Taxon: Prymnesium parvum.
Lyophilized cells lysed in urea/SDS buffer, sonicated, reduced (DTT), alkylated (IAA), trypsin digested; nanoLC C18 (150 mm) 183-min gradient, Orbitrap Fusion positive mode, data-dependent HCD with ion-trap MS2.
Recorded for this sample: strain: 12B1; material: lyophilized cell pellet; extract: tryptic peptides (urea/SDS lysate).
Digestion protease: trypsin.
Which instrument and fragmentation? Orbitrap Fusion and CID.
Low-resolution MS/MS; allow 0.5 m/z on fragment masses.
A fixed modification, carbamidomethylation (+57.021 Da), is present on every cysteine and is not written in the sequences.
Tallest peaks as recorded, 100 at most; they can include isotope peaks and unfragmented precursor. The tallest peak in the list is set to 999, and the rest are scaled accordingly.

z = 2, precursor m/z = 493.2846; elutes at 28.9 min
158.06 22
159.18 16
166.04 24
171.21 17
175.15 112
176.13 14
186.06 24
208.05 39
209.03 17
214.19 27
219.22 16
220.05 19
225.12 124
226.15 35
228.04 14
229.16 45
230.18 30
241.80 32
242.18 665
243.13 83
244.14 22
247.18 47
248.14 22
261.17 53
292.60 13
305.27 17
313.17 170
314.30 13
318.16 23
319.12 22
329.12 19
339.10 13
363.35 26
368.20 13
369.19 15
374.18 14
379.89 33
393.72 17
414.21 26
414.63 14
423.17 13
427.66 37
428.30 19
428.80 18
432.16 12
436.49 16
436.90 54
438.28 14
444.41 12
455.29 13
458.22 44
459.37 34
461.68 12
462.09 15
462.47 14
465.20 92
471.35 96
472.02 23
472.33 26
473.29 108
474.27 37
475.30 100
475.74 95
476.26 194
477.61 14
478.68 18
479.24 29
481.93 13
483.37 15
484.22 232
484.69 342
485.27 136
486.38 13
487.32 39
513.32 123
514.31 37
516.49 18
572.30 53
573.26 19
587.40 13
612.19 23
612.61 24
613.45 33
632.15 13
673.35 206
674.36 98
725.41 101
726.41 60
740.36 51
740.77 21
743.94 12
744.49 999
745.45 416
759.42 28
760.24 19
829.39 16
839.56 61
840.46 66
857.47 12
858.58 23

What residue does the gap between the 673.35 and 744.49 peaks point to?
The gap comes to 71.14. The residue that fits is alanine (A), residue mass 71.04.

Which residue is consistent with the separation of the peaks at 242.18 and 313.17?
gap=70.99; residue=alanine (A); residue mass=71.04

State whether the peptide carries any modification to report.
No, there is none to report.

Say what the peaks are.
744.49 y8
242.18 b2
745.45 y8 M+1
484.69 p-H2O(2+)
673.35 y7
313.17 b3
225.12 b2-NH3
674.36 y7 M+1
471.35 y5
839.56 b9
572.30 y6
740.36 b8
229.16 y2-NH3
487.32 a5
214.19 a2
414.21 b4
573.26 y6 M+1

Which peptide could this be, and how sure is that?
LQATTPAGVK
Assignment confidence: confident, 99%

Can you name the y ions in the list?
y5, y6, y7 and y8.

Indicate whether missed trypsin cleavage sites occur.
It has none.